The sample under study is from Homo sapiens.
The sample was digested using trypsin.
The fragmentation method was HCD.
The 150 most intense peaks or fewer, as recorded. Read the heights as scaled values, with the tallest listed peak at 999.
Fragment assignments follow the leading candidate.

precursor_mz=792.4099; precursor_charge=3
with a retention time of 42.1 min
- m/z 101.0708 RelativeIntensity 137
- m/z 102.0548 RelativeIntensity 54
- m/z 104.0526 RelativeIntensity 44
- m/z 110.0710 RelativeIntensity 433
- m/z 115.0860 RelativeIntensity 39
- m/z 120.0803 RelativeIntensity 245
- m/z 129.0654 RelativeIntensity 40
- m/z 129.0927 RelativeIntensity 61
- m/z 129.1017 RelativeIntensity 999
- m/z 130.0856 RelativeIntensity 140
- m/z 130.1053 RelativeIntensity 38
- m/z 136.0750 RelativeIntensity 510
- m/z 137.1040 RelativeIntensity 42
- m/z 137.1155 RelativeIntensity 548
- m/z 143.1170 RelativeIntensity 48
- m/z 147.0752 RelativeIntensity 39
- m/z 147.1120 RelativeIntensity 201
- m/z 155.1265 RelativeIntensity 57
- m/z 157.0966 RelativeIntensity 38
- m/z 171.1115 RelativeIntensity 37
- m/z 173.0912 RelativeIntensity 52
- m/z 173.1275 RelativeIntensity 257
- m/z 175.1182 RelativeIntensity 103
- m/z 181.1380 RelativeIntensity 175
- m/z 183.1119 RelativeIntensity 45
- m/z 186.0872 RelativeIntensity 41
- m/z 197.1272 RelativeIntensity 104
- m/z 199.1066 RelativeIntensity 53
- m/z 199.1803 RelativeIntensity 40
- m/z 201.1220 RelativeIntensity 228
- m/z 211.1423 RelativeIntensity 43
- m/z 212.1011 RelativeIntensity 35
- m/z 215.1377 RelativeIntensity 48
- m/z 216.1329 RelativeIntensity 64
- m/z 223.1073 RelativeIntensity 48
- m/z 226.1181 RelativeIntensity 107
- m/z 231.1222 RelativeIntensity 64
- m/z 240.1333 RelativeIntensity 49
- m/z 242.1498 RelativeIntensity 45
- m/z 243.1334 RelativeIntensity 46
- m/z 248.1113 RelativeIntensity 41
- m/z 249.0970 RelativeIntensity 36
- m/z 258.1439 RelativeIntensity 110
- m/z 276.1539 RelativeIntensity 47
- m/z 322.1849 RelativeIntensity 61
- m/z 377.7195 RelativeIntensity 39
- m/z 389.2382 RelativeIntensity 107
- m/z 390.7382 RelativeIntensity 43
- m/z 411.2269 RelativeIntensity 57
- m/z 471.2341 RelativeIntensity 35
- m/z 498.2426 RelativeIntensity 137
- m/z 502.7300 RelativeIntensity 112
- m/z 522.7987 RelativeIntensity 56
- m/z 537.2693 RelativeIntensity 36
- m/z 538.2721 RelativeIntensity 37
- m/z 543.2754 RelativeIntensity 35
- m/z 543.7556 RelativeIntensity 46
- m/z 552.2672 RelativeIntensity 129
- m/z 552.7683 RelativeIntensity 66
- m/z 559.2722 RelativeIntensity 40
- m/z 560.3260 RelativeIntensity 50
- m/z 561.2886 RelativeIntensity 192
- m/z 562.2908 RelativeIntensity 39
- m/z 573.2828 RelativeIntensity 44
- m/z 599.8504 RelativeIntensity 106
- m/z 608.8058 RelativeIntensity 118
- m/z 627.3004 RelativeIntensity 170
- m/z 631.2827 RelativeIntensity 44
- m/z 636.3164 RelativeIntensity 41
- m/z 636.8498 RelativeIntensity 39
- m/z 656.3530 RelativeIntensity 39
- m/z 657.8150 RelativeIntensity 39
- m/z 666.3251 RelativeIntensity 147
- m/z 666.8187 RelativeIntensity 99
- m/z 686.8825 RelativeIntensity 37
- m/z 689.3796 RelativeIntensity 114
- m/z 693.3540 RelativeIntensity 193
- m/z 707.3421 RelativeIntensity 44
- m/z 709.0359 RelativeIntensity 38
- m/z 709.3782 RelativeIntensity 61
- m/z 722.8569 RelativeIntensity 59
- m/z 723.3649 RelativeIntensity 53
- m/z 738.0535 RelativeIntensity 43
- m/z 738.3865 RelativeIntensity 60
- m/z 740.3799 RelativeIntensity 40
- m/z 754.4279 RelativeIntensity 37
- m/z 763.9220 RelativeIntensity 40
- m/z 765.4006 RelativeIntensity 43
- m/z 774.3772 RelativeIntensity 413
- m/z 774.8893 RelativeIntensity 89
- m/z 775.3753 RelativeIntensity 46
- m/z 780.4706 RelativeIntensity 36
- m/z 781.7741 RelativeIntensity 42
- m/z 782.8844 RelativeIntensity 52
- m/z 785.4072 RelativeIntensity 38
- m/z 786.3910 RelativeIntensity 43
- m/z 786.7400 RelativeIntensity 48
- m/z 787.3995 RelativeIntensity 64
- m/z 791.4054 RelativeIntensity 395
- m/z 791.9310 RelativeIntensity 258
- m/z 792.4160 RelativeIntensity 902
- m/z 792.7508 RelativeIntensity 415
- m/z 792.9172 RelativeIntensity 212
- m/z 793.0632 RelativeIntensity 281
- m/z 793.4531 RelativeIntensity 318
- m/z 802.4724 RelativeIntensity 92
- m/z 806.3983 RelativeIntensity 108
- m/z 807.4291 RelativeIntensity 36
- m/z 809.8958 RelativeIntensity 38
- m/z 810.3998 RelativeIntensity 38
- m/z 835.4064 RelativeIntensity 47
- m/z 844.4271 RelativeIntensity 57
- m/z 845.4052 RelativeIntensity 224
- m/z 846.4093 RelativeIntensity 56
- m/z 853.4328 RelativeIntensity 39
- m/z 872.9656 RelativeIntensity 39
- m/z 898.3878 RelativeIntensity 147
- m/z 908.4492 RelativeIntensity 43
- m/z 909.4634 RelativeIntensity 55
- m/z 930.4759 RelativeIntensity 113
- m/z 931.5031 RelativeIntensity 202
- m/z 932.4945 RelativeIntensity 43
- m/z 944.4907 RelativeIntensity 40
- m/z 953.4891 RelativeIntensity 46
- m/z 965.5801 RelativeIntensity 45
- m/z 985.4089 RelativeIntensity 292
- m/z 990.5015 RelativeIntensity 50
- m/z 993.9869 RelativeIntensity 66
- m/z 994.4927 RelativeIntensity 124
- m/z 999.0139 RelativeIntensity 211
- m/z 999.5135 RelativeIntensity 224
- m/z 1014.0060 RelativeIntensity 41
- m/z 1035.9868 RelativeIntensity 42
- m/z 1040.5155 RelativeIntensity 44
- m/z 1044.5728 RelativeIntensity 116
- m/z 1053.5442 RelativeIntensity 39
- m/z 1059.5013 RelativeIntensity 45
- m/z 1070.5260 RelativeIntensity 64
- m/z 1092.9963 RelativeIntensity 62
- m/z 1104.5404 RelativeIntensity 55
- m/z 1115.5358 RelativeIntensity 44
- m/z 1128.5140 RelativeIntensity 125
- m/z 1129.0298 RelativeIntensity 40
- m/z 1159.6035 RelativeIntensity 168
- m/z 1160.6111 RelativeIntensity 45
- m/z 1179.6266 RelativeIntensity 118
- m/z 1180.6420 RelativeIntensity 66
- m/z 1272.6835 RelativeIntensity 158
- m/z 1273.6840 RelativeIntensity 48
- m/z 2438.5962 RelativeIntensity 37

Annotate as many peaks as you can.
147.11 [y1 +K]; 276.15 [y2 +E]; 389.24 [y3 +I]; 561.29 [y5 +GD]; 689.38 [y6 +K]; 802.47 [y7 +L]; 931.50 [y8 +E]; 1044.57 [y9 +L]; 522.80 [y9^2]; 1159.60 [y10 +D]; 1272.68 [y11 +L]; 636.85 [y11^2]; 872.97 [y15^2]; 930.48 [y16^2 +D]; 999.01 [y17^2 +H]; 738.05 [y19^3 +SK]; 631.28 [b5]; 502.73 [b8^2 +MNK]; 552.27 [b9^2 +V]; 608.81 [b10^2 +L]; 666.33 [b11^2 +D]; 722.86 [b12^2 +L]; 787.40 [b13^2 +E]; 993.99 [b17^2]; 129.10 [y1-H2O]; 130.09 [y1-NH3]; 258.14 [y2-H2O]; 543.28 [y5-H2O]; 990.50 [y17-NH3^2]; 498.24 [b4-H2O]; 543.76 [b9-NH3^2]; 657.82 [b11-NH3^2]; 835.41 [b14-NH3^2]; 223.11 [a2]; 786.39 [precursor-H2O^3]; 786.74 [precursor-NH3^3]; 102.05 [imm(E)]; 104.05 [imm(M)]; 110.07 [imm(H)]; 136.08 [imm(Y)]; 130.11 [y1-H2O 13C]; 552.77 [b9^2 13C]; 562.29 [y5 13C]; 723.36 [b12^2 13C]; 738.39 [y19^3 13C]; 994.49 [b17^2 13C]; 999.51 [y17^2 13C]; 1160.61 [y10 13C]; 1273.68 [y11 13C]

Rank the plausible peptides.
YSKHDMNKVLDLELKGDIEK
How sure: secure, 99%
Alternatives: -